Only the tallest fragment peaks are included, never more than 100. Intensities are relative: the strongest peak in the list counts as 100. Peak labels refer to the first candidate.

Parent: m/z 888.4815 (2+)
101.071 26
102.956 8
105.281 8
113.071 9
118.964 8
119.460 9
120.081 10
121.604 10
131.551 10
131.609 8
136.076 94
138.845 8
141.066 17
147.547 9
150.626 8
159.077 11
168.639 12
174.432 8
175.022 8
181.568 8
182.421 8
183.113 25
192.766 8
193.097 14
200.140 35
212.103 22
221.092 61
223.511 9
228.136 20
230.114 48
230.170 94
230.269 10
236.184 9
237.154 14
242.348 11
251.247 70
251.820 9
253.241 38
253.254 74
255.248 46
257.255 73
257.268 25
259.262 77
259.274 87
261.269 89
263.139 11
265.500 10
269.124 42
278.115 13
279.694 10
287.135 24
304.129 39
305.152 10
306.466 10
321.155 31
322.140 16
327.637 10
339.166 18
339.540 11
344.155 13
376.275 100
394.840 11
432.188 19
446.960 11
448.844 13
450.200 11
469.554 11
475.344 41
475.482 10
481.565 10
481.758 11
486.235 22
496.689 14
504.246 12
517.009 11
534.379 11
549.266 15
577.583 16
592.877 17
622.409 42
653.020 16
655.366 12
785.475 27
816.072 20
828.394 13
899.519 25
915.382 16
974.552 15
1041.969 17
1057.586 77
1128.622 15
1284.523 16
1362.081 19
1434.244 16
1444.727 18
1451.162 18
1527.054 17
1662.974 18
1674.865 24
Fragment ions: 101.071 immonium Q, 120.081 immonium F, 136.076 immonium Y, 193.097 a2, 212.103 internal-AGT-H2O, 221.092 b2, 228.136 internal-VAG, 230.114 internal-AGT, 230.170 tag ion, 269.124 internal-GTQ-H2O, 287.135 internal-GTQ, 304.129 b3-H2O, 322.140 b3, 344.155 internal-AGTN, 376.275 y1, 432.188 b4-H2O, 450.200 b4, 475.344 y2, 549.266 b5, 622.409 y3, 655.366 y10-NH3²⁺, 785.475 y4, 899.519 y5, 1057.586 y7, 1128.622 y8
Likeliest peptide: YGTQVVAGTNYFVK(tmt)
Confidence: very strong
Mods: a TMT 6/10/11-plex tag on K14 | Theoretical neutral mass: 1774.9457 Da | Intensity explained: 39% | Cleavages seen: 11 of 13 | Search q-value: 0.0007 | Organism: Mytilus galloprovincialis | Order taken from the database: Y1-G2, G8-T9

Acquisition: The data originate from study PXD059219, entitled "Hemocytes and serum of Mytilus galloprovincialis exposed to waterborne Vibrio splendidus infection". Origin (species): Mytilus galloprovincialis. Recorded for this sample: run type: fraction series; material: hemocytes; tmt mix: 5 control and 5 Vibrio splendidus infected pools; fraction: high pH fraction 5. The sample was digested using trypsin. Analysis was carried out on LTQ Orbitrap Elite.